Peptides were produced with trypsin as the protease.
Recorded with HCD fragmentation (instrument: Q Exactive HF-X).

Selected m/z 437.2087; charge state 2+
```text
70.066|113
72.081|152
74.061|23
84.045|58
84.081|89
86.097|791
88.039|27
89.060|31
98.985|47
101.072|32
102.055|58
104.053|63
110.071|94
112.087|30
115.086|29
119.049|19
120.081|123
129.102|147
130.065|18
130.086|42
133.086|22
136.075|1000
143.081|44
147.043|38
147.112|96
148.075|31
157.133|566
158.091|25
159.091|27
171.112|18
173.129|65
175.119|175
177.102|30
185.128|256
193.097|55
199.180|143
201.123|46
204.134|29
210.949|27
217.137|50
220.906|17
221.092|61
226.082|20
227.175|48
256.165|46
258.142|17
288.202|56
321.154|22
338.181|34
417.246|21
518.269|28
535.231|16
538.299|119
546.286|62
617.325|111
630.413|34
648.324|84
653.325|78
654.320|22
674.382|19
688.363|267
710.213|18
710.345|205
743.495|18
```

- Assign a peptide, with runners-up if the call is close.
  YGDSLYR
Match confidence: 99%
Other possibilities: none

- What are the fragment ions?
  immonium L/I 86.10, immonium D 88.04, immonium R-NH3 112.09, immonium Y 136.08, y1-NH3 158.09, internal SL-CO 173.13, y1 175.12, a2 193.10, internal SL 201.12, b2 221.09, y2-NH3 321.15, y2 338.18, y4 538.30, y5 653.33, y6 710.35
Apparently also in the isolation window: ALAAEEIR/2 at m/z 436.74, with b2 185.13, b3 256.17, y2 288.20, y3 417.25, y4 546.29, y5 617.33, y6 688.36